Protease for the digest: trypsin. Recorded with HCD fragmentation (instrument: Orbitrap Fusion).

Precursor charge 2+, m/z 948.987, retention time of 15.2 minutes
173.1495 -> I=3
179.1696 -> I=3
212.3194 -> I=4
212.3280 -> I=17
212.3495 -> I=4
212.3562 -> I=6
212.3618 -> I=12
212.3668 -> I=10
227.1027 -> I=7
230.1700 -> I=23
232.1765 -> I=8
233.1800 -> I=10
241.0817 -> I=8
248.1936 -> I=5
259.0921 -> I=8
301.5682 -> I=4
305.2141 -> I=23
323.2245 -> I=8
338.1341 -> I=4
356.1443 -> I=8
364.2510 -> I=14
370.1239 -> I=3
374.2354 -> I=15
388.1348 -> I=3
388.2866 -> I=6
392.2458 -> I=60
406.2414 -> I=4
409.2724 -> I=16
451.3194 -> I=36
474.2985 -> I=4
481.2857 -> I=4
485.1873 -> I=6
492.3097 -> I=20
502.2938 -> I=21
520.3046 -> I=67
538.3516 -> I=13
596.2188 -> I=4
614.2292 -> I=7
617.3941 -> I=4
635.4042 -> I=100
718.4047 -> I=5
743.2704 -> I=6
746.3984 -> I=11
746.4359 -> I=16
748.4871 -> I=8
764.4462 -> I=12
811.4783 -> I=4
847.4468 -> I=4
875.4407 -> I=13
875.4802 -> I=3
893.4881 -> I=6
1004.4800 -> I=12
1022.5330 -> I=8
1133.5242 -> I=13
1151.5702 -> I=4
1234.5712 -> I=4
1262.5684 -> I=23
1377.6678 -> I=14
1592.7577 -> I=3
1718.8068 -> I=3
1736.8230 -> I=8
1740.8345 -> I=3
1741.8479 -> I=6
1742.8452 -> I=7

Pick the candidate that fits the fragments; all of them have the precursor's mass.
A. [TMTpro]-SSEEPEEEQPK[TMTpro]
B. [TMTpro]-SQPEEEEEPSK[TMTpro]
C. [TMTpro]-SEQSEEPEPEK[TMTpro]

B, which is [TMTpro]-SQPEEEEEPSK[TMTpro]. For the b and y ions, the match counts are 2 for A, 15 for B and 2 for C.

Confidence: near certain, 99%
Annotation:
* 227.1027 = internal PE
* 241.0817 = internal EE-H2O
* 259.0921 = internal EE
* 305.2141 = whole tag
* 338.1341 = internal PEE-H2O
* 356.1443 = internal PEE
* 364.2510 = a1
* 370.1239 = internal EEE-H2O
* 388.1348 = internal EEE
* 392.2458 = b1
* 451.3194 = y1
* 485.1873 = internal PEEE
* 492.3097 = a2
* 502.2938 = b2-H2O
* 520.3046 = b2
* 538.3516 = y2
* 614.2292 = internal PEEEE
* 617.3941 = y3-H2O
* 635.4042 = y3
* 718.4047 = a4
* 743.2704 = internal PEEEEE
* 746.3984 = b4
* 746.4359 = y4-H2O
* 764.4462 = y4
* 847.4468 = a5
* 875.4407 = b5
* 875.4802 = y5-H2O
* 893.4881 = y5
* 1004.4800 = b6
* 1022.5330 = y6
* 1133.5242 = b7
* 1151.5702 = y7
* 1234.5712 = a8
* 1262.5684 = b8
* 1377.6678 = y9